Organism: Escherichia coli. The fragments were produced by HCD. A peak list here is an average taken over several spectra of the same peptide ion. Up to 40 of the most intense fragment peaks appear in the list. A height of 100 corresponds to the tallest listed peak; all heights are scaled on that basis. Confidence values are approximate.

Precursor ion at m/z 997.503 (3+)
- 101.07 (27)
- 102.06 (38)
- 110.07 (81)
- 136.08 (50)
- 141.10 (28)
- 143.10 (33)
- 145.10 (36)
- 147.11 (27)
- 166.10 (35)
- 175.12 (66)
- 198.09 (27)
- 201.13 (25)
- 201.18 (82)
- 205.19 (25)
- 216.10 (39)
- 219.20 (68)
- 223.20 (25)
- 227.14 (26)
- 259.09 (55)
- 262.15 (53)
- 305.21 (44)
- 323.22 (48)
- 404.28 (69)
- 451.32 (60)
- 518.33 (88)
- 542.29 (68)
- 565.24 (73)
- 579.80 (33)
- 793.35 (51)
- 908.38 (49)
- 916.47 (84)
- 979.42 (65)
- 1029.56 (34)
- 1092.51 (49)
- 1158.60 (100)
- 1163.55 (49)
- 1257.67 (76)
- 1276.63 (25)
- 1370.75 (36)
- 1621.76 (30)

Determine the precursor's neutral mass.
By the relation M = (m/z − 1.00728) × 3, M is 2989.487 Da.

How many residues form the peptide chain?
24 residues.

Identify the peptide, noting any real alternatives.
{"[iTRAQ8plex]-VNPADDIEVINTELALADLDTC[Carbamidomethyl]ER": "very high"}

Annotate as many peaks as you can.
102.06: imm E; 175.12: y1; 198.09: internal-NT-H2O; 216.10: internal-NT; 305.21: whole tag; 404.28: b1; 518.33: b2; 565.24: y4; 793.35: y6; 908.38: y7; 916.47: b6; 979.42: y8; 1029.56: b7; 1092.51: y9; 1158.60: b8; 1163.55: y10; 1257.67: b9; 1276.63: y11; 1370.75: b10

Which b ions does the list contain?
b1, b2, b6, b7, b8, b9 and b10.